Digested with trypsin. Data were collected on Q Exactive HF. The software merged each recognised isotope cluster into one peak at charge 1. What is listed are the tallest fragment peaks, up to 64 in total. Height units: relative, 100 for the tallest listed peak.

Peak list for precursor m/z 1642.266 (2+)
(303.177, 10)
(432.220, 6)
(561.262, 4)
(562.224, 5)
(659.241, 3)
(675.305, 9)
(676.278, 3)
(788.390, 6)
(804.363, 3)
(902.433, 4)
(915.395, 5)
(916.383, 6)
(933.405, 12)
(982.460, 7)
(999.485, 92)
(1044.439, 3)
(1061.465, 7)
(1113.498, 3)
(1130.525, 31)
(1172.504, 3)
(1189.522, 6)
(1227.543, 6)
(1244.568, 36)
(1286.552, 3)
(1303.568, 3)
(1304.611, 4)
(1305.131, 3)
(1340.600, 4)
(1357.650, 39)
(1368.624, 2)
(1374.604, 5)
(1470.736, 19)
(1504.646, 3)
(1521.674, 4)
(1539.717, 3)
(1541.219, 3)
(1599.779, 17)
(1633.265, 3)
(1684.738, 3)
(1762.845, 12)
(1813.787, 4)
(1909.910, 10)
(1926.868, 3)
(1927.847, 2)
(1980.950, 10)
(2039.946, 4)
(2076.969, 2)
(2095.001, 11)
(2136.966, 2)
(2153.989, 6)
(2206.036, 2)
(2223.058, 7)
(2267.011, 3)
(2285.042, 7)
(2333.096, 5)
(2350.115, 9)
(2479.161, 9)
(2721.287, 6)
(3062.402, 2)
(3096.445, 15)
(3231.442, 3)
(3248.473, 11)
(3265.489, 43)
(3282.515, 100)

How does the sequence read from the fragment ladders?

The precursor at m/z 1642.266 with charge 2+ has a neutral mass of 3282.517 Da.

y ions: C-terminus first, starting mass water plus a proton (19.018):
y2 303.177: +284.159 = perhaps Q + R (order unknown)
y3 432.220: +129.043 = E
y4 561.262: +129.042 = E
y5 675.305: +114.043 = N
y6 788.390: +113.085 = L/I
y7 902.433: +114.043 = N
y8 999.485: +97.052 = P
y9 1130.525: +131.040 = M
y10 1244.568: +114.043 = N
y11 1357.650: +113.082 = L/I
y12 1470.736: +113.086 = L/I
y13 1599.779: +129.043 = E
y14 1762.845: +163.066 = Y
y15 1909.910: +147.065 = F
y16 1980.950: +71.040 = A
y17 2095.001: +114.051 = N
y18 2223.058: +128.057 = Q
Last y -> MH+ (whole peptide): 1060.47 = a gap, not read here

Reading from the N-terminal end, the b series starts at a proton (1.007):
b? 562.224: +561.217 = a gap, not read here
b? 804.363: +242.139 = perhaps E + L/I, or K + N (order unknown)
b? 933.405: +129.042 = E
b? 1061.465: +128.060 = Q
b? 1189.522: +128.057 = Q
b? 1303.568: +114.046 = N
b? 1374.604: +71.036 = A
b? 1521.674: +147.070 = F
b? 1684.738: +163.064 = Y
b? 1813.787: +129.049 = E
b? 1926.868: +113.081 = L/I
b? 2039.946: +113.078 = L/I
b? 2153.989: +114.043 = N
b? 2285.042: +131.053 = M

That gives [561.217 Da][242.139 Da]EQQNAFYELLNMPNLNEE[284.159 Da]; these steps do not settle the rest. Read L as L or I.

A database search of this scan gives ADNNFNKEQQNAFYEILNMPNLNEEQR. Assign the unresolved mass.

ADNNF weighs 561.218, for the gap of 561.217.
NK weighs 242.138, for the gap of 242.139.
QR weighs 284.160, for the gap of 284.159.
Peptide mass: 3282.500 Da (calculated).

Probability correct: 90%
Ions assigned: 303.18 y2; 432.22 y3; 561.26 y4; 562.22 b5; 659.24 b6-NH3; 675.31 y5; 788.39 y6; 804.36 b7; 902.43 y7; 915.40 b8-H2O; 916.38 b8-NH3; 933.41 b8; 982.46 y8-NH3; 999.49 y8; 1044.44 b9-NH3; 1061.47 b9; 1113.50 y9-NH3; 1130.53 y9; 1172.50 b10-NH3; 1189.52 b10; 1227.54 y10-NH3; 1244.57 y10; 1303.57 b11; 1357.65 y11; 1374.60 b12; 1470.74 y12; 1504.65 b13-NH3; 1521.67 b13; 1599.78 y13; 1633.27 precursor-H2O 2+; 1684.74 b14; 1762.85 y14; 1813.79 b15; 1909.91 y15; 1926.87 b16; 1980.95 y16; 2039.95 b17; 2076.97 y17-H2O; 2095.00 y17; 2136.97 b18-NH3; 2153.99 b18; 2206.04 y18-NH3; 2223.06 y18; 2267.01 b19-H2O; 2285.04 b19; 2333.10 y19-H2O